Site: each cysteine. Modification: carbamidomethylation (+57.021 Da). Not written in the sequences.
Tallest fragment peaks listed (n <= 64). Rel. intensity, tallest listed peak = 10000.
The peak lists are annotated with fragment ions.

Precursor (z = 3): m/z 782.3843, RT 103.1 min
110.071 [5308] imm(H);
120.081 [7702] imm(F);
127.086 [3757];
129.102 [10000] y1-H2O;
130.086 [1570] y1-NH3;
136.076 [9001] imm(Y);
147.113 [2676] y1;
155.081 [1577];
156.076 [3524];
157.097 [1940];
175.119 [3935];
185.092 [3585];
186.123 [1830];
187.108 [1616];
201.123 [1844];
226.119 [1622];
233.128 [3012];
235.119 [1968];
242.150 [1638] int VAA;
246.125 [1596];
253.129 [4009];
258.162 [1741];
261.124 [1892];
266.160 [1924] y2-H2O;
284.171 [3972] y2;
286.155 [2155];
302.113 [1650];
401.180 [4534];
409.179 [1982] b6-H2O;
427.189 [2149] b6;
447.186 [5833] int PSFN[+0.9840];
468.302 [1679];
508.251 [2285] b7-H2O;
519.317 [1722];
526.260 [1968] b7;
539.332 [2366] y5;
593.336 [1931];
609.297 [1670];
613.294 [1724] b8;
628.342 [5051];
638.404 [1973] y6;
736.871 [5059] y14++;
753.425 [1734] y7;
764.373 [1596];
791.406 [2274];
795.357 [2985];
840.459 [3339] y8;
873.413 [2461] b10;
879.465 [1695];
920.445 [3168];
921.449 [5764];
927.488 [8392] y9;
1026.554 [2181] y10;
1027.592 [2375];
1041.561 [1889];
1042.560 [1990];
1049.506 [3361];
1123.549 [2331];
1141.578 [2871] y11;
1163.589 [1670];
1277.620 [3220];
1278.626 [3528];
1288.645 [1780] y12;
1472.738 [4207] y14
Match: GGPGSAVSPYPSFN[+0.9840]VSSDVAALHK
Probability: 98%
Alternative assignments: none
Intensity explained: 50%; Bonds covered: 14 of 23; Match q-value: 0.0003; Protein match: Annexin A1 (Anxa1, P10107); Residues: 30-53; Protein's organism: Mus musculus; Residues the ladder does not order: G1-A6, P9-Y10, P11-S12, A20-L22

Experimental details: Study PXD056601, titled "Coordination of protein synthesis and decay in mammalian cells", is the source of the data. Sampled organism(s): Mus musculus. Protease used: trypsin. Recorded with HCD fragmentation (instrument: Orbitrap Exploris 480).